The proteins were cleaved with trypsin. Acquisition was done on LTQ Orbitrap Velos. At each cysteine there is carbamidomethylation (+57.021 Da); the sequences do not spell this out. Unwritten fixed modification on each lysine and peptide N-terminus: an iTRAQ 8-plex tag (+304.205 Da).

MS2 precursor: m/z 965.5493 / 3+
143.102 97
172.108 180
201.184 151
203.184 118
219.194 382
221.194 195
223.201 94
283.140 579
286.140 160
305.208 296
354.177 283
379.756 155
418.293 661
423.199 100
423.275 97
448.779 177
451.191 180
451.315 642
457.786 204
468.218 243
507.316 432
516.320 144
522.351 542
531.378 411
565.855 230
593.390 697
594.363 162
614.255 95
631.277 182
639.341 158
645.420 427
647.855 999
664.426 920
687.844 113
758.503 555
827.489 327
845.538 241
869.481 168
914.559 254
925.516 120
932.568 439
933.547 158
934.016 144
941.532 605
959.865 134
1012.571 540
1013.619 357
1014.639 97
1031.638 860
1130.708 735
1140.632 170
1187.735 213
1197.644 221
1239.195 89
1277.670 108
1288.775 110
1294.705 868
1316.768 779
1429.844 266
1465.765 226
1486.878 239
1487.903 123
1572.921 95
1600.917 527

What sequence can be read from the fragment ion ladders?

Precursor (3+) at m/z 965.5493: neutral mass 2893.626 Da.

We read the y series from the C-terminus, starting from water plus a proton (19.018):
y1 451.315: +432.297 = K(+304.21)
y2 522.351: +71.036 = A
y3 593.390: +71.039 = A
y4 664.426: +71.036 = A
y5 827.489: +163.063 = Y
y6 941.532: +114.043 = N
y7 1012.571: +71.039 = A
y8 1140.632: +128.061 = Q
y9 1197.644: +57.012 = G
y10 1294.705: +97.061 = P
y12 1465.765: +171.060 = a gap (could be G + N, in either order)
Between the last y ion and the whole peptide (MH+): 1428.87 = a gap of unknown composition

b ions in order from the N-terminus, measured from a proton (1.007):
b1 418.293: +417.286 = L/I with the terminal +304.21
b2 531.378: +113.085 = L/I
b3 645.420: +114.042 = N
b4 758.503: +113.083 = L/I
b5 845.538: +87.035 = S
b6 932.568: +87.030 = S
b7 1031.638: +99.070 = V
b8 1130.708: +99.070 = V
b9 1187.735: +57.027 = G
b10 1316.768: +129.033 = a mass that would fit E
b11 1429.844: +113.076 = L/I
b12 1486.878: +57.034 = G
b13 1600.917: +114.039 = N

So far the sequence reads LLNLSSVVG<gap 129.033>LGNPGQANYAAAK, with masses in place of the unread parts. Each L may be isoleucine.

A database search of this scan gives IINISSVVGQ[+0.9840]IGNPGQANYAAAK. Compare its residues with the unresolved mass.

The gap of 129.033 is Q[+0.9840], calculated 129.043.
Whole peptide: calculated 2893.612 Da, measured 2893.626.

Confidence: 99%
Annotation:
451.315	y1
522.351	y2
593.390	y3
664.426	y4
827.489	y5
941.532	y6
1012.571	y7
1140.632	y8
1197.644	y9
1294.705	y10
647.855	y10++
1465.765	y12
418.293	b1
531.378	b2
645.420	b3
758.503	b4
845.538	b5
932.568	b6
1031.638	b7
1130.708	b8
1187.735	b9
1316.768	b10
1429.844	b11
1486.878	b12
1600.917	b13
1277.670	y10-NH3
639.341	y10-NH3++
914.559	b6-H2O
1013.619	b7-H2O
1288.775	a10
1572.921	a13
959.865	p-NH3+++
283.140	int PGQ
286.140	int VGQ[+0.9840]
354.177	int PGQA
468.218	int PGQAN
631.277	int PGQANY